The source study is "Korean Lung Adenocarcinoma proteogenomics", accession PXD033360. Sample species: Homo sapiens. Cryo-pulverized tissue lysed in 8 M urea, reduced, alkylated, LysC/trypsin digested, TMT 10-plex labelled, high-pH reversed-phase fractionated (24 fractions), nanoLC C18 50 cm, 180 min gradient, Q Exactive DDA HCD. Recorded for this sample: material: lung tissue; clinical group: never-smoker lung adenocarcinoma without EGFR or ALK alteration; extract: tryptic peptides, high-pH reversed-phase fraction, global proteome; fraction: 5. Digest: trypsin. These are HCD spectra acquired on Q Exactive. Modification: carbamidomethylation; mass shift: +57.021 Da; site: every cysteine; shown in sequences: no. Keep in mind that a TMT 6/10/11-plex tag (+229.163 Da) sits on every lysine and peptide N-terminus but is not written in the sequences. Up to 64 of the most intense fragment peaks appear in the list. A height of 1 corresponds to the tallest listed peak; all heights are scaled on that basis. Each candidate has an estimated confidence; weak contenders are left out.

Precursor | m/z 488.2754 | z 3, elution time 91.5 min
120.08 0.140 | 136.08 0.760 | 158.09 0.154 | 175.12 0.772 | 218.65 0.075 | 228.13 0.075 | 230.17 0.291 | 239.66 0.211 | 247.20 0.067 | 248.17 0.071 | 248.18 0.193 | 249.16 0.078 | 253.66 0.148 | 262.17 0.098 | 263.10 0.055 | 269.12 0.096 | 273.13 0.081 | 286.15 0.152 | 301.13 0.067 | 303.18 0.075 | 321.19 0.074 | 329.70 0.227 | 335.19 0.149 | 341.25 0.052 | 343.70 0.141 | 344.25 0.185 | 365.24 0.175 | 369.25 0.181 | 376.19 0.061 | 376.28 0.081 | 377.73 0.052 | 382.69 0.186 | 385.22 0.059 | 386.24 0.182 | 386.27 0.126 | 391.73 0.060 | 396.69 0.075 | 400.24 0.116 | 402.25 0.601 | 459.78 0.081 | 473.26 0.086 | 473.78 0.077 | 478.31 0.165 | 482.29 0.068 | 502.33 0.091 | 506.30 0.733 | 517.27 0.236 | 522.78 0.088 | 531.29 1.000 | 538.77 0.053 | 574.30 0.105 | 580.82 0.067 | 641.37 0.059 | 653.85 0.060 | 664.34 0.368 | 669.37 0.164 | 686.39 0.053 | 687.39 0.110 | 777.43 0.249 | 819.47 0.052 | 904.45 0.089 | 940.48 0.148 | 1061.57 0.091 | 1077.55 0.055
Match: RHYLFDVQR
Match confidence: confident
Modified residues: only the fixed ones
Chemical formula: C64[13C]4H104N19[15N]O16
Monoisotopic mass: 1461.8044 Da
Precursor mass error: -0.0 ppm
From protein: ATP synthase peripheral stalk subunit b, mitochondrial (ATP5PB, P24539)
Location: 163-171
Explained peaks: [(531.29, "b(6)^2+"), (175.12, "y(1)"), (136.08, "imm Y"), (506.30, "b(2)-17"), (402.25, "y(3)"), (664.34, "y(5)"), (230.17, "cleaved tag"), (777.43, "y(6)"), (517.27, "y(4)"), (669.37, "b(3)-17"), (158.09, "y(1)-17"), (286.15, "y(2)-17"), (335.19, "b(3)-17^2+"), (940.48, "y(7)"), (253.66, "b(2)-17^2+"), (343.70, "b(3)^2+"), (120.08, "imm F"), (386.27, "b(1)"), (400.24, "b(4)^2+"), (262.17, "b(2)^2+"), (1061.57, "b(6)"), (522.78, "b(6)-17^2+"), (273.13, "internal HY-28"), (473.78, "b(5)^2+"), (303.18, "y(2)"), (228.13, "internal VQ"), (301.13, "internal HY"), (580.82, "b(7)^2+"), (376.19, "internal LFD"), (391.73, "b(4)-17^2+"), (385.22, "y(3)-17"), (1077.55, "y(8)"), (263.10, "internal FD"), (686.39, "b(3)")]